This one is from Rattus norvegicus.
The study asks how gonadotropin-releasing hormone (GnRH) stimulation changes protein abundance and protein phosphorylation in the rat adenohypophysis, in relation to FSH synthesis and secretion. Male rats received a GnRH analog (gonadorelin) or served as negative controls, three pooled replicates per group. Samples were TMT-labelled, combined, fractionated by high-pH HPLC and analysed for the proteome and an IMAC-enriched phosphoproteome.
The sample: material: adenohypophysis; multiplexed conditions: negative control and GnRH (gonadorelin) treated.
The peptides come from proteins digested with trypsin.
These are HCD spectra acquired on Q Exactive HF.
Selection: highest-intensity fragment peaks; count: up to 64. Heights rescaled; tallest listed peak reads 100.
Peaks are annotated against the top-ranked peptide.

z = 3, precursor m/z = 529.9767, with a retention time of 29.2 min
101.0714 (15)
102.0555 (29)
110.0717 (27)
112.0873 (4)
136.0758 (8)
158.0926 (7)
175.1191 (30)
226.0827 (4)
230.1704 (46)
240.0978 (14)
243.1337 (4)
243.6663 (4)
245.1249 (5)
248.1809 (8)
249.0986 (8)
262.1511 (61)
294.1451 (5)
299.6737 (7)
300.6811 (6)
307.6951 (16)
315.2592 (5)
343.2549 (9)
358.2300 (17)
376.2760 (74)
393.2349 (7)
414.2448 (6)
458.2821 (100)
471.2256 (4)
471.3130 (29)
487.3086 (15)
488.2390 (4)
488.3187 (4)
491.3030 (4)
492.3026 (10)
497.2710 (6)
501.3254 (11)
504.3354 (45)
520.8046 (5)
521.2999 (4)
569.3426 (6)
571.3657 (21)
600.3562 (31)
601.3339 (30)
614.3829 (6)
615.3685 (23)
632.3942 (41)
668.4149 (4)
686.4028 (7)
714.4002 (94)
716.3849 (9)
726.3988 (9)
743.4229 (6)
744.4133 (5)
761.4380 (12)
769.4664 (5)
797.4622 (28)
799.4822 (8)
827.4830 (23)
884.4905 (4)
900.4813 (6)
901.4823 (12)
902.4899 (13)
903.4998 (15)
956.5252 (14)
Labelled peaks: 101.0714 Imm-Q, 102.0555 Imm-E, 230.1704 whole tag, 358.2300 b1, 376.2760 y1, 471.3130 b2, 487.3086 y2-NH3, 504.3354 y2, 600.3562 b3, 614.3829 y3-H2O, 615.3685 y3-NH3, 632.3942 y3, 686.4028 a4, 714.4002 b4, 743.4229 y4-H2O, 744.4133 y4-NH3, 761.4380 y4, 827.4830 b5, 956.5252 b6
Proposed sequence: [+229.1629]-QLENLEQQK[+229.1629], 99%
Modifications: a TMT 6/10/11-plex tag on the N-terminus and a TMT 6/10/11-plex tag on K9
Calculated monoisotopic mass: 1586.9034 Da
Mass error: +3.1 ppm
Share of listed intensity explained: 49%
Bonds covered: 8 of 8
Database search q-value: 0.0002
Protein: V-type proton ATPase subunit H (Atp6v1h, A0A8I5ZWI2)
Protein's organism: Rattus norvegicus
Neutral mass: 1586.908 Da
Probably mixed in: [+229.1629]-LDIPESR, charge 2, m/z 529.81; its peaks: 175.1191 y1, 262.1511 y2, 458.2821 b2, 571.3657 b3, 601.3339 y5, 668.4149 b4, 797.4622 b5, 884.4905 b6